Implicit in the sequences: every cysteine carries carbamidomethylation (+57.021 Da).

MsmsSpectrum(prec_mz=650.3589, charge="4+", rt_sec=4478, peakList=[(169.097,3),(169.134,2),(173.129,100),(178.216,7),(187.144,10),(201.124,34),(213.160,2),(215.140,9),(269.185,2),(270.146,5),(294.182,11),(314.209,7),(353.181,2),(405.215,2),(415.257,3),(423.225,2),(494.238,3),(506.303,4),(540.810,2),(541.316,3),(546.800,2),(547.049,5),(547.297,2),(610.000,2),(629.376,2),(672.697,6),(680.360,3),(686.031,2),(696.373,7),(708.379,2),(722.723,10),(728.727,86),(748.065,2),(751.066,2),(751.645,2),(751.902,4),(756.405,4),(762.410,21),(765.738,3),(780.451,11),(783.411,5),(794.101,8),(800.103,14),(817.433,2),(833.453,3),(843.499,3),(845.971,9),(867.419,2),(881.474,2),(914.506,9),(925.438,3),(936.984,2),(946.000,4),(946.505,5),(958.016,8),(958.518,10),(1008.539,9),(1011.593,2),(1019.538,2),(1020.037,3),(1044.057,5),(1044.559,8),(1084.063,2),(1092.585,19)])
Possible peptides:
  TVLTPATSHMGSVTIRIPANKEFK (prob. 99%)
PTMs: none
Formula: C115H192N32O34S
Theoretical neutral mass: 2597.3999 Da
Precursor error: +2.5 ppm
Share of listed intensity explained: 79%
Backbone bonds with an ion: 12 of 23
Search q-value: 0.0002
Precursor neutral mass: 2597.406 Da
Order taken from the database: T1-V2, G11-I17, P18-K21, F23-K24
Fragment ions: internal PA (169.097), a2 (173.129), internal LT-CO (187.144), b2 (201.124), internal VL (213.160), internal LT (215.140), internal TPA (270.146), y2 (294.182), b3 (314.209), y3-H2O (405.215), b4 (415.257), y3 (423.225), internal PATSH (494.238), y16+++ (610.000), y18+++ (672.697), y19+++ (696.373), y20+++ (728.727), y21+++ (762.410), y14++ (780.451), y22+++ (800.103), y7 (833.453), y15++ (845.971), y16++ (914.506), y17++ (958.016), b19-H2O++ (958.518), y18++ (1008.539), y19++ (1044.057), y19++ M+1 (1044.559), y20++ (1092.585)

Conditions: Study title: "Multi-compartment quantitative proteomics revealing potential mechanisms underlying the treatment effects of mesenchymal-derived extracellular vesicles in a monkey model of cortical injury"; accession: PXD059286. Species: Macaca mulatta. Recorded for this sample: material: depleted plasma; health: cortical injury of primary motor cortex; time: 14 days after injury (before second infusion). The proteins underwent trypsin digestion. Spectra were recorded on Orbitrap Fusion Lumos using HCD fragmentation.